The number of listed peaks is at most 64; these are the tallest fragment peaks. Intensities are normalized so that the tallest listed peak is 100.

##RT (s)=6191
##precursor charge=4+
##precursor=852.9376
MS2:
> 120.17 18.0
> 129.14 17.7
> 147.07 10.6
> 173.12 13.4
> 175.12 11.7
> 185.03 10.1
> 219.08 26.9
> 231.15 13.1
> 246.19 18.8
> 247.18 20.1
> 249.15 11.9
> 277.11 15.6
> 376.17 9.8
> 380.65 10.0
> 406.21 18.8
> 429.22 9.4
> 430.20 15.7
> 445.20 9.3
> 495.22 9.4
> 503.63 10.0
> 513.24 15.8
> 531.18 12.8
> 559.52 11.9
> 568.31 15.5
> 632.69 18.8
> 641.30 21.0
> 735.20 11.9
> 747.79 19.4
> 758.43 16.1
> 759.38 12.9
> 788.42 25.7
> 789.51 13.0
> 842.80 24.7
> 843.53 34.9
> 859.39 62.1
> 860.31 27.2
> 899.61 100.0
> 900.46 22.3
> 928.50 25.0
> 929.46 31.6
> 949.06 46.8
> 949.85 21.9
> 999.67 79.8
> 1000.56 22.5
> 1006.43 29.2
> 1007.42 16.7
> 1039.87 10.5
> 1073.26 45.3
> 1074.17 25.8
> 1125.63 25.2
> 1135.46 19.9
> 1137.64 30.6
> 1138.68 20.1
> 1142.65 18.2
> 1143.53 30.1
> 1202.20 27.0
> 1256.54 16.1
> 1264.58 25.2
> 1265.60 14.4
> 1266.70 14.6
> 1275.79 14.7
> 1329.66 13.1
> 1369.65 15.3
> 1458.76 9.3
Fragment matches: y1+ = 147.07, y2+ = 246.19, y9+ = 1125.63, y10+ = 1256.54, y11+ = 1369.65, y14++ = 842.80, y15++ = 899.61, y16++ = 949.06, y17++ = 999.67, y18++ = 1073.26, y19++ = 1137.64, y20++ = 1202.20, y21++ = 1275.79, b4+ = 513.24, b5+ = 641.30, b6+ = 788.42, b7+ = 859.39, b7++ = 430.20, b8+ = 1006.43, b9+ = 1135.46, b9++ = 568.31, b10+ = 1264.58, b19++ = 1142.65, y1-H2O+ = 129.14, y21-H2O++ = 1266.70, b4-H2O+ = 495.22, Imm-F = 120.17, b6+ iso1 = 789.51, b7+ iso1 = 860.31, b8+ iso1 = 1007.42, b10+ iso1 = 1265.60
Ranked matches:
1. LRQDQFAFEEFTVLDTVIMGHKELWEVK, 99%
Modified residues: none | Chemical formula: C157H238N38O45S | Backbone bonds with an ion: 16 of 27

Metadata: The peptides come from proteins digested with trypsin. The measurements used Orbitrap Fusion as the mass spectrometer and HCD for fragmentation. Fragments were measured at unit resolution, so match them within 0.5 m/z.